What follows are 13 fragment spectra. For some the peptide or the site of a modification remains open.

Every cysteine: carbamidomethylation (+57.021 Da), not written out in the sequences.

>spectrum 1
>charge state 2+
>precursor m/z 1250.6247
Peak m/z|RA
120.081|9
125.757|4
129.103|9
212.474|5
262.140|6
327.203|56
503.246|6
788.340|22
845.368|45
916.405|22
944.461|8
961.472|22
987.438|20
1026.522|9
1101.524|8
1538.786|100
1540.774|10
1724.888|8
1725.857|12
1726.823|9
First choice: TAFEPTKWPILDIAAGPNAEDDK picked at isotope +1
Estimated probability: 90%
Labelled peaks:
mz,ion
262.140,y2 +DK
788.340,y7
845.368,y8 +G
916.405,y9 +A
987.438,y10 +A
1538.786,y15
961.472,b8
129.103,y1-H2O
944.461,b8-NH3
327.203,int PTK
120.081,imm(F)

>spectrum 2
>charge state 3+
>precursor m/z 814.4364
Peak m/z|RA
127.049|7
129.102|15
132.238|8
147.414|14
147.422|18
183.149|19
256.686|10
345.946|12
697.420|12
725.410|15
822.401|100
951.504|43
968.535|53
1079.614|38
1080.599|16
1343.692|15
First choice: MLNRPLPEKPITLDPGEGTSFK picked at isotope +1
Estimated probability: 60%
Labelled peaks:
mz,ion
822.401,y8
725.410,b6
951.504,b8 +PE
1079.614,b9 +K
129.102,y1-H2O
1343.692,y13-H2O
697.420,a6

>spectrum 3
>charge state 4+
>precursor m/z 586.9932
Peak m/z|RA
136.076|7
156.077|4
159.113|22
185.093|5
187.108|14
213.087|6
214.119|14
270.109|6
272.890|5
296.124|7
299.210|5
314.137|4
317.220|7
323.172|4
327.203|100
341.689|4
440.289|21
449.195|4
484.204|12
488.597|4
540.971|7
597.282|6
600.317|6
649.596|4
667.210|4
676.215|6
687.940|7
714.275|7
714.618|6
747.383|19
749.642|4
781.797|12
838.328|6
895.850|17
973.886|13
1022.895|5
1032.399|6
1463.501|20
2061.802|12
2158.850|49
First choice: VSPDGVDIVLDCLCGEECNR with a calcium ion in place of two protons (+37.947 Da) (unlocalised)
Estimated probability: 40%
Labelled peaks:
mz,ion
449.195,y3 +CNR
1463.501,y11
781.797,y12 2+ +V
838.328,y13 2+ +I
895.850,y14 2+ +D
973.886,y16 2+ +GV
2061.802,y17 +D
2158.850,y18 +P
187.108,b2 +VS
667.210,y10-NH3 2+
1022.895,y17-NH3 2+
159.113,a2
270.109,int PDG
484.204,int PDGVD

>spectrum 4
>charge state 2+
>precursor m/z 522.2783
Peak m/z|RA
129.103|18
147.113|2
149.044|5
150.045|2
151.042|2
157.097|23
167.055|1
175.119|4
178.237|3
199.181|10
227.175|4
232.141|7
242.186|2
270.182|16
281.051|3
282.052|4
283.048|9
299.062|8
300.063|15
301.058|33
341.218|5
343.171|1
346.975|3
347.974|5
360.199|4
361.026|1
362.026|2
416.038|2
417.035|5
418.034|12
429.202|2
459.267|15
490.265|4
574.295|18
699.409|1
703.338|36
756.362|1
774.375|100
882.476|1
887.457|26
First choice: (+43.01)-LIAEDVQGR
Estimated probability: 85%
Labelled peaks:
mz,ion
175.119,y1 +R
232.141,y2 +G
360.199,y3 +Q
459.267,y4 +V
574.295,y5 +D
703.338,y6 +E
774.375,y7 +A
887.457,y8 +I
157.097,b1 +(+43.01)-L
270.182,b2 +I
341.218,b3 +A
343.171,y3-NH3
756.362,y7-H2O
129.103,a1
242.186,a2

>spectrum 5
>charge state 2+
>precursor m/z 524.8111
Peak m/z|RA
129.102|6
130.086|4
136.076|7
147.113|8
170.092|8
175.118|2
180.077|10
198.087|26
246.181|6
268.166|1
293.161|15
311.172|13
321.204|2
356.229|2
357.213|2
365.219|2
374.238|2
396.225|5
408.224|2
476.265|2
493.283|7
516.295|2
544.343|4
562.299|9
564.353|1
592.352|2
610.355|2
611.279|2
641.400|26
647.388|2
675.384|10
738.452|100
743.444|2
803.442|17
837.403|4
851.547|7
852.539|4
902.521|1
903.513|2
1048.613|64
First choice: QS(-18.01)LPPGLQVK
Estimated probability: 90%
Labelled peaks:
mz,ion
147.113,y1 +K
246.181,y2 +V
374.238,y3 +Q
544.343,y5 +GL
641.400,y6 +P
321.204,y6 2+
738.452,y7 +P
198.087,b2 +QS(-18.01)
311.172,b3 +L
408.224,b4 +P
562.299,b6 +PG
675.384,b7 +L
803.442,b8 +Q
129.102,y1-H2O
130.086,y1-NH3
356.229,y3-H2O
357.213,y3-NH3
180.077,b2-H2O
293.161,b3-H2O
170.092,a2
647.388,a7
516.295,parent-NH3 2+
1048.613,parent
268.166,int PGL
365.219,int LPPG
396.225,int PGLQ

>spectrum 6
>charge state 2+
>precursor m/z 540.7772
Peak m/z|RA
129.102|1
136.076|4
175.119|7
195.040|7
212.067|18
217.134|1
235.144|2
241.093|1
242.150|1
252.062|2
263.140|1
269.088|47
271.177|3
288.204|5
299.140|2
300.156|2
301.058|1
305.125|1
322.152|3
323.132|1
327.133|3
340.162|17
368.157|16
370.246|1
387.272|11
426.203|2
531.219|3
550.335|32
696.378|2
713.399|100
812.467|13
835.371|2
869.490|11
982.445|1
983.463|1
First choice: NN(-17.03)GVYYVLR
Estimated probability: 35%
Alternatives: N(-17.03)NGVYYVLR, probability 35%
These differ only in where the modification sits.
Labelled peaks (first sequence):
mz,ion
175.119,y1 +R
288.204,y2 +L
387.272,y3 +V
550.335,y4 +Y
713.399,y5 +Y
812.467,y6 +V
869.490,y7 +G
212.067,b2 +NN(-17.03)
269.088,b3 +G
368.157,b4 +V
531.219,b5 +Y
271.177,y2-NH3
370.246,y3-NH3
696.378,y5-NH3
195.040,b2-NH3
252.062,b3-NH3
241.093,a3
340.162,a4
235.144,int VY-CO
263.140,int VY
299.140,int YY-CO
327.133,int YY
426.203,int VYY
136.076,imm(Y)

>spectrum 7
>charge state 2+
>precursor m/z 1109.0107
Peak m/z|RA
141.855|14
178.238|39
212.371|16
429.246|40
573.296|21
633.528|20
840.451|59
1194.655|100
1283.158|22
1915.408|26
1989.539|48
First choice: GDTGAN(+0.98)GFDGEPGSIGPIGSPGQK picked at isotope +1
Estimated probability: 60%
Labelled peaks:
mz,ion
429.246,y4
573.296,y6 +GS
840.451,y9 +GPI
1194.655,y13

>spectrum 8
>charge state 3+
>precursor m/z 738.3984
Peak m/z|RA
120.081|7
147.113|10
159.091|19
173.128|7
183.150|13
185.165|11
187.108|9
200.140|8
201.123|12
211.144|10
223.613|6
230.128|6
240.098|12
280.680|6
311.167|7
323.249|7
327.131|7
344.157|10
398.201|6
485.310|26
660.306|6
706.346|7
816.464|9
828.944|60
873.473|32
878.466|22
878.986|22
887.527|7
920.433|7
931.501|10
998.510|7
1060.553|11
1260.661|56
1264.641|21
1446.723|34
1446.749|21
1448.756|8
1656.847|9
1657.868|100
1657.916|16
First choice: LSQQVPLWSIEDVREWVK picked at isotope +1
Estimated probability: 99%
Labelled peaks:
mz,ion
147.113,y1 +K
816.464,y6
931.501,y7 +D
1060.553,y8 +E
1260.661,y10 +SI
1446.749,y11 +W
1656.847,y13 +PL
828.944,y13 2+
878.466,y14 2+ +V
201.123,b2 +LS
311.167,b3-H2O
1264.641,b11-NH3
173.128,a2
183.150,int PL-CO
211.144,int PL
344.157,int SQQ
159.091,imm(W)

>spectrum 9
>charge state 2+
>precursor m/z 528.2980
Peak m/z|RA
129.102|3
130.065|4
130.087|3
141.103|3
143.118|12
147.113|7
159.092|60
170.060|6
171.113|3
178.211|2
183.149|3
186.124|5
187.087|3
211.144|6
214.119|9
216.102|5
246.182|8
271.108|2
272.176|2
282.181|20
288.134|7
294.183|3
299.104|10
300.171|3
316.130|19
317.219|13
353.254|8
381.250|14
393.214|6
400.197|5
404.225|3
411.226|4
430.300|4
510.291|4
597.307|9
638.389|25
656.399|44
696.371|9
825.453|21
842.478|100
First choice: (+43.01)-GIWEPLAVK
Estimated probability: 85%
Labelled peaks:
mz,ion
147.113,y1 +K
246.182,y2 +V
317.219,y3 +A
430.300,y4 +L
656.399,y6 +EP
842.478,y7 +W
214.119,b2 +(+43.01)-GI
400.197,b3 +W
129.102,y1-H2O
130.087,y1-NH3
638.389,y6-H2O
825.453,y7-NH3
186.124,a2
143.118,int AV-CO
171.113,int AV
183.149,int PL-CO
211.144,int PL
272.176,int IW-CO
282.181,int PLA
288.134,int WE-CO
300.171,int IW
316.130,int WE
381.250,int PLAV
411.226,int EPLA
159.092,imm(W)

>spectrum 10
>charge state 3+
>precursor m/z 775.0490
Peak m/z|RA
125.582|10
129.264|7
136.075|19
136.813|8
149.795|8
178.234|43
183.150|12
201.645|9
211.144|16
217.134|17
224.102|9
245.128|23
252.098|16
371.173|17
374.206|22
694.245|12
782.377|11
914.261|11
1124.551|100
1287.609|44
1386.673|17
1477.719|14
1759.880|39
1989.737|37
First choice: NGPFFPLYVYPHSDYQHLK picked at isotope +1
Estimated probability: 60%
Labelled peaks:
mz,ion
1124.551,y9
1287.609,y10 +Y
1386.673,y11 +V
1759.880,y14 +PLY
252.098,b3-NH3
183.150,int PL-CO
211.144,int PL
217.134,int PF-CO
245.128,int PF
374.206,int PLY
136.075,imm(Y)

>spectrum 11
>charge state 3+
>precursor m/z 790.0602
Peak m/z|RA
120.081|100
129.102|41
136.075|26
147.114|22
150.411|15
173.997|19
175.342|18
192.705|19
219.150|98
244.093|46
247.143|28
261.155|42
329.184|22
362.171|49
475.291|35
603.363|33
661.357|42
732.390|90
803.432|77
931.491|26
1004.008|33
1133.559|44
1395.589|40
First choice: VFDAGIEKLDFSN(+0.98)GAAAADTINK
Estimated probability: 90%
Labelled peaks:
mz,ion
147.114,y1 +K
261.155,y2 +N
475.291,y4 +TI
661.357,y6 +AD
732.390,y7 +A
803.432,y8 +A
931.491,y10 +GA
1133.559,y12 +SN(+0.98)
1004.008,y20 2+
247.143,b2 +VF
362.171,b3 +D
129.102,y1-H2O
219.150,a2
244.093,int DAG
329.184,int TIN
120.081,imm(F)

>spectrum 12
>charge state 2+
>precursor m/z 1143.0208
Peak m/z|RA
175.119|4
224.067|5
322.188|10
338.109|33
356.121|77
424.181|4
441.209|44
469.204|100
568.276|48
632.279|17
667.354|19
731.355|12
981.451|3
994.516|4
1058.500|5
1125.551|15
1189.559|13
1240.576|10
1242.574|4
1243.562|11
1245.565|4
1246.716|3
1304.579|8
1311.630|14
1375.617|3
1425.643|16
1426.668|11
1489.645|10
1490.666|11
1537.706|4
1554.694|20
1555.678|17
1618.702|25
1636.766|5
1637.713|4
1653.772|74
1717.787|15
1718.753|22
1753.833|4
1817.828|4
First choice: GN(-17.03)SNLVVENADMNNVVYM(+15.99)FR
Estimated probability: 70%
Labelled peaks:
mz,ion
175.119,y1 +R
322.188,y2 +F
632.279,y4 +YM(+15.99)
731.355,y5 +V
1058.500,y8 +NNV
1189.559,y9 +M
1304.579,y10 +D
1375.617,y11 +A
1489.645,y12 +N
1618.702,y13 +E
1717.787,y14 +V
356.121,b4
469.204,b5 +L
568.276,b6 +V
667.354,b7 +V
981.451,b10 +ENA
1554.694,b15
1653.772,b16 +V
994.516,y8-CH4SO
1125.551,y9-CH4SO
1240.576,y10-CH4SO
224.067,b3-H2O
338.109,b4-H2O
441.209,a5

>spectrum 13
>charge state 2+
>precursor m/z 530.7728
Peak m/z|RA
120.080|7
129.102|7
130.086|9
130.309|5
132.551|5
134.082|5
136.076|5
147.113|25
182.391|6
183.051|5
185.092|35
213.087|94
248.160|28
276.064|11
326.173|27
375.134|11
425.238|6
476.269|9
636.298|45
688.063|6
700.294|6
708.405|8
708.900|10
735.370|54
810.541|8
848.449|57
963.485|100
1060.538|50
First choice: PDIVCDITK
Estimated probability: 99%
Labelled peaks:
mz,ion
147.113,y1 +K
248.160,y2 +T
476.269,y4 +DI
636.298,y5 +C
735.370,y6 +V
848.449,y7 +I
963.485,y8 +D
213.087,b2 +PD
326.173,b3 +I
425.238,b4 +V
700.294,b6 +CD
129.102,y1-H2O
130.086,y1-NH3
185.092,a2
1060.538,parent
276.064,int CD
375.134,int VCD

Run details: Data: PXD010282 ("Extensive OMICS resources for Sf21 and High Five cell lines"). The study covers Spodoptera frugiperda and Trichoplusia ni. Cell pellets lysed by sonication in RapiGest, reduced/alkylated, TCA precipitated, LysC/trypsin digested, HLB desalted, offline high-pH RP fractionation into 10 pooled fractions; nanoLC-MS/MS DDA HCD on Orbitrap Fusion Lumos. Peptides were generated by digestion with trypsin. Fragment peaks have been charge-reduced to 1+ wherever their charge could be determined.